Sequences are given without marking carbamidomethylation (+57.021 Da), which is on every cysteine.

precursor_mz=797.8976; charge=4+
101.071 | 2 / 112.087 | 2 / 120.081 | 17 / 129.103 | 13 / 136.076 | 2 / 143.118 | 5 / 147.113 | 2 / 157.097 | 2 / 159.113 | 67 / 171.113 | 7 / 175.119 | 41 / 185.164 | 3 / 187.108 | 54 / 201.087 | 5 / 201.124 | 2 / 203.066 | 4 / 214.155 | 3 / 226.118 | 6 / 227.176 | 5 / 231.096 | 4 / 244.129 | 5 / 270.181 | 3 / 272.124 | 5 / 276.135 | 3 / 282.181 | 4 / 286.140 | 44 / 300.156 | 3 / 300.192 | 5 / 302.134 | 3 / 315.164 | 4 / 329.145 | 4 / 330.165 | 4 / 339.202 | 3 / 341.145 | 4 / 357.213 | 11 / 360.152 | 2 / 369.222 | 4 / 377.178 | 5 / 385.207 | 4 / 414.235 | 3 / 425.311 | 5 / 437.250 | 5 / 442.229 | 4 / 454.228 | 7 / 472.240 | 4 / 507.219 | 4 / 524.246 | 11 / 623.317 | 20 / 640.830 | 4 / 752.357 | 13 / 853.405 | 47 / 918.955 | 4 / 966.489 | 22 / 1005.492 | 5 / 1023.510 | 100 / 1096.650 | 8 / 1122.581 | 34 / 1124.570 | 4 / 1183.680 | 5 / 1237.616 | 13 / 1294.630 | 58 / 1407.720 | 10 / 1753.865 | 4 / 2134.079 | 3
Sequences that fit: {"SDVFFQAVPPSIM(ox)SALSDTDRDKLDVYR": "60%"}
Neutral mass: 3187.561 Da
Fragment annotation:
* 175.119 = y(1)
* 120.081 = immonium F
* 1005.492 = b(27)^3
* 437.250 = y(3)
* 1753.865 = y(15)
* 203.066 = b(2)
* 640.830 = y(10)^2
* 302.134 = b(3)
* 2134.079 = y(19)-CH4SO
* 136.076 = immonium Y
* 112.087 = immonium R-NH3
* 101.071 = immonium Q
Looks chimeric with: SVLGDVGITEVFSDR, charge 2, m/z 797.41; its peaks: b(2) 187.108, b(3) 300.192, b(4) 357.213, y(3) 377.178, b(5) 472.240, y(4) 524.246, y(5) 623.317, y(6) 752.357, y(7) 853.405, y(8) 966.489, y(9) 1023.510, y(10) 1122.581, y(12) 1294.630

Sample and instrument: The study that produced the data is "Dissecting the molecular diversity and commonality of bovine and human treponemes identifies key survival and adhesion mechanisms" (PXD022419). Recorded for this sample: material: cell pellet. For digestion, trypsin was used. MS instrument: Q Exactive.